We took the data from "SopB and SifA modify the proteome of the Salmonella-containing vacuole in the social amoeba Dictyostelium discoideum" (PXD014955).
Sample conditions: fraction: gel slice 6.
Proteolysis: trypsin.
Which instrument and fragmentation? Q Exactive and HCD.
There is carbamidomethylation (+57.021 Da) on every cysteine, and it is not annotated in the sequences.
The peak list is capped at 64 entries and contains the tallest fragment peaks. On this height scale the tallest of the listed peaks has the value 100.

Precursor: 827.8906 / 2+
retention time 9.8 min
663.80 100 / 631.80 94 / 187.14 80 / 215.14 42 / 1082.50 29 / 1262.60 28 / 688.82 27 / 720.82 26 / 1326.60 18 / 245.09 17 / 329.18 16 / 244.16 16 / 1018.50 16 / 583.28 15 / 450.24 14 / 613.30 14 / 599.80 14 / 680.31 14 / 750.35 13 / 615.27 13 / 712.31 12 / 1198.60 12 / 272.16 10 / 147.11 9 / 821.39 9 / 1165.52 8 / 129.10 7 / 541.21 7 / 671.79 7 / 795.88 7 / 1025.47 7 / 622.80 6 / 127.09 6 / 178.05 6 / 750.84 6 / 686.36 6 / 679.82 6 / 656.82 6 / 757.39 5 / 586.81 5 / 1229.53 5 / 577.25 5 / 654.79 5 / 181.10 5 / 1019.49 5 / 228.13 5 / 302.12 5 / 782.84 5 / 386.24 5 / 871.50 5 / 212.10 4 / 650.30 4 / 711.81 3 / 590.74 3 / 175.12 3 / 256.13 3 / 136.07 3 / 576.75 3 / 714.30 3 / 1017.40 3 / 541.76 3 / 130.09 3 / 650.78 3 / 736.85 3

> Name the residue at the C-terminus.
Lysine, written K.

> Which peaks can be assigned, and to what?
147.11 (y1), 450.24 (y4), 613.30 (y5), 750.35 (y6), 821.39 (y7), 1025.47 (y9), 1082.50 (y10), 541.76 (y10²⁺), 1229.53 (y11), 615.27 (y11²⁺), 1326.60 (y12), 663.80 (y12²⁺), 720.82 (y13²⁺), 215.14 (b2), 329.18 (b3), 129.10 (y1-H2O), 130.09 (y1-NH3), 686.36 (y6-CH4SO), 757.39 (y7-CH4SO), 1018.50 (y10-CH4SO), 1262.60 (y12-CH4SO), 631.80 (y12-CH4SO²⁺), 688.82 (y13-CH4SO²⁺), 712.31 (y13-NH3²⁺), 187.14 (a2), 795.88 (prec-CH4SO²⁺), 212.10 (int NP), 228.13 (int IN), 245.09 (int PM[+15.9949]), 302.12 (int PM[+15.9949]G), 136.07 (immonium Y)

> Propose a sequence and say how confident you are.
1. TINPM[+15.9949]GGFAHYGM[+15.9949]VK [99%]

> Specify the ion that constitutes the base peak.
The peak at m/z 663.80 belongs to y12²⁺, i.e. the last 12 residues (PMGGFAHYGMVK), charge 2+.

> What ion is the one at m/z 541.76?
m/z 541.76 corresponds to y10²⁺, i.e. the last 10 residues (GGFAHYGMVK), charge 2+.

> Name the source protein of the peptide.
Large ribosomal subunit protein uL3 (rpl3, P34113, Dictyostelium discoideum), residues 312 to 326.

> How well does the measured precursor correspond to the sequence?
That is an error of +1.4 ppm, since the calculated m/z is 827.8894.